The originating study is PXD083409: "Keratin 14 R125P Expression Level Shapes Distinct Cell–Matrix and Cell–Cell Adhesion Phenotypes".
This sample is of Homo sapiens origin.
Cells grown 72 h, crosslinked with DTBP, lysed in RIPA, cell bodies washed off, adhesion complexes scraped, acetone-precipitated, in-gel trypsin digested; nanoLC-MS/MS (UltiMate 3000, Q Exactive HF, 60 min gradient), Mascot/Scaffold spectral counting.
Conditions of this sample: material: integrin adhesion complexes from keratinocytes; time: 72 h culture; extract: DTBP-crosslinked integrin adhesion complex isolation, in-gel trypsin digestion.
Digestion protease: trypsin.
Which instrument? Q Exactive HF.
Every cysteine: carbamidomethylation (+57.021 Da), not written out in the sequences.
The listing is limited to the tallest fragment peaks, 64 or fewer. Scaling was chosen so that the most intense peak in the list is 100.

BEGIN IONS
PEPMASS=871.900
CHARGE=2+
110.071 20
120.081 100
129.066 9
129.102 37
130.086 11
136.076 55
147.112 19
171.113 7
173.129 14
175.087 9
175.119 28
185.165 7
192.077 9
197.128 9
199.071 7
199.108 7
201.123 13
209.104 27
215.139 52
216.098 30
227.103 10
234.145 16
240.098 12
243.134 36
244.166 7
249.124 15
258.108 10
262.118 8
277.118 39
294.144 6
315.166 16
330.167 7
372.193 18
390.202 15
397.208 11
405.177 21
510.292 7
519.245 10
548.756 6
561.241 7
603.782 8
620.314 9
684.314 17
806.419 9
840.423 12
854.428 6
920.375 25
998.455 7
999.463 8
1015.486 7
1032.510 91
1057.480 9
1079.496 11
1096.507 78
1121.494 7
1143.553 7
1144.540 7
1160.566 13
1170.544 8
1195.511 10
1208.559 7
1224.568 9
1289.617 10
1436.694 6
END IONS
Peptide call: EIFEQPESVFNTM[+15.9949]R
Estimated probability: 0.90
Mods: oxidation on M13
Formula: C76H115N19O26S
Share of listed intensity explained: 48%
Bonds covered: 7 of 13
Protein: Glutamine--fructose-6-phosphate aminotransferase [isomerizing] 2 (GFPT2, O94808)
Location: 329-342
Organism: Homo sapiens
Stretches of unproven order: E1-I2, E7-V9, F10-M13
Annotation:
imm(F) 120.081
y1 175.119
a2 215.139
b2 243.134
b3-H2O 372.193
b3 390.202
FEQ internal 405.177
b4 519.245
y9^2+ 548.756
y10-H2O^2+ 603.782
y5-CH4SO 620.314
y5 684.314
y7-CH4SO 806.419
y8 999.463
y9-CH4SO 1032.510
y9 1096.507
y10-CH4SO 1160.566
y10 1224.568
y11-CH4SO 1289.617